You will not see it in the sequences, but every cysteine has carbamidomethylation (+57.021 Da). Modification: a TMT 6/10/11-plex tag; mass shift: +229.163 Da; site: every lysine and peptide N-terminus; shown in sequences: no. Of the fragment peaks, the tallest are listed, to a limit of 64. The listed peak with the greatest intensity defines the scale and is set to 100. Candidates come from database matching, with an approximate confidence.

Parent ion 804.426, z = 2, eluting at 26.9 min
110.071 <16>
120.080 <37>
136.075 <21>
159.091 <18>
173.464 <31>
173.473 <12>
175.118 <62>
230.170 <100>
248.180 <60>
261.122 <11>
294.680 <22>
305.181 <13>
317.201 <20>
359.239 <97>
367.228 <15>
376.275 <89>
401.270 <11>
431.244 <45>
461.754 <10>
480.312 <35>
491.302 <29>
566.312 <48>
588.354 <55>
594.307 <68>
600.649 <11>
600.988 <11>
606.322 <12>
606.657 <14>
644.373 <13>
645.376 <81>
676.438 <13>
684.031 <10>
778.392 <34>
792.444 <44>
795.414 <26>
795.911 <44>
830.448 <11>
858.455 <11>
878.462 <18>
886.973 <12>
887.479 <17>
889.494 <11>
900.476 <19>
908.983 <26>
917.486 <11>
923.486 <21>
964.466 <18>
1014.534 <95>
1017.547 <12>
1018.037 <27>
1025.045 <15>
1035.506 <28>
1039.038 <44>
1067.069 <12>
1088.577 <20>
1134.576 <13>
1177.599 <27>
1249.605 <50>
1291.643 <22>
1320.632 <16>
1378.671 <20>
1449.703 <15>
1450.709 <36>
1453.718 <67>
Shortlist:
1. SNYPSWAVDALR (90%)
Modifications: only the fixed ones; Chemical formula: C70[13C]4H111N18[15N]O21; Calculated mass: 1606.8306 Da; Share of listed intensity explained: 46%; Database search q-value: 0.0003; Protein: Queuine tRNA-ribosyltransferase catalytic subunit 1 (CTHT_0038050, G0S897); Location: 730-741; Taxon: Chaetomium thermophilum; Observed mass: 1606.837 Da
Peaks accounted for:
175.118: y(1)
359.239: y(3)
644.373: y(6)
830.448: y(7)
917.486: y(8)
1014.534: y(9)
1177.599: y(10)
1291.643: y(11)
317.201: b(1)
431.244: b(2)
594.307: b(3)
778.392: b(5)
964.466: b(6)
1035.506: b(7)
1134.576: b(8)
1249.605: b(9)
1320.632: b(10)
566.312: a(3)
795.414: prec-H2O++
795.911: prec-NH3++
261.122: internal YP
136.075: immonium Y
159.091: immonium W
230.170: tag ion

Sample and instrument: Taxonomy: Thermochaetoides thermophila. Recorded for this sample: strain: CGMCC 3.17990; material: mycelium; medium: CCM medium; time: 3 days growth; temperature: 30, 50 and 55 °C mixed in one TMT set; fraction: 12. Digested with trypsin. Fragmentation: HCD; instrument: Q Exactive Plus.